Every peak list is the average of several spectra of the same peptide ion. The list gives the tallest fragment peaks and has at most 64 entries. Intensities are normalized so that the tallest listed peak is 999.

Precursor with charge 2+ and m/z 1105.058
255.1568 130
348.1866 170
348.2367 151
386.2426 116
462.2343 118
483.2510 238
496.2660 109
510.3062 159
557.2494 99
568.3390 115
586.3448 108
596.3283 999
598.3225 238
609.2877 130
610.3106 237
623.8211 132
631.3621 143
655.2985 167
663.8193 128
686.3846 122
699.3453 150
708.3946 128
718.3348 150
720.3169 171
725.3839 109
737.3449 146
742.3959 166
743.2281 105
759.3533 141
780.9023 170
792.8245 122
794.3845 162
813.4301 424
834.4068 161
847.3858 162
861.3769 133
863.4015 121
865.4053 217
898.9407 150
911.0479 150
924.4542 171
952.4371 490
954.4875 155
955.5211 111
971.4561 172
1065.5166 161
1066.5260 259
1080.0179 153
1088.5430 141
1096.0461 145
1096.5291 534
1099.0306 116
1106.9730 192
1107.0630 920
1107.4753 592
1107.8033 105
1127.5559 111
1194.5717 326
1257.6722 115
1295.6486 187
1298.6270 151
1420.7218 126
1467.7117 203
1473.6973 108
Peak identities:
348.19 y4
483.25 b5-H2O
596.33 b6-H2O
609.29 y6
720.32 y7-NH3
725.38 b7-NH3
737.34 y7
742.40 b7
813.43 b8
847.39 y8-H2O
865.41 y8
952.44 y9
1065.52 y10
1096.05 precursor-H2O 2+
1096.53 precursor-NH3 2+
1127.56 b11-NH3
1194.57 y11
1257.67 b12
1295.65 y12
1467.71 y14
Peptide: LSNVSIQATTELSQQNFGGSK (confidence 99%)
Intensity explained: 41% | Bond coverage: 10 of 20 | Stretches of unproven order: L1-Q7, N16-F17, G18-K21

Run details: Derived from Zea mays. Fragmented by CID.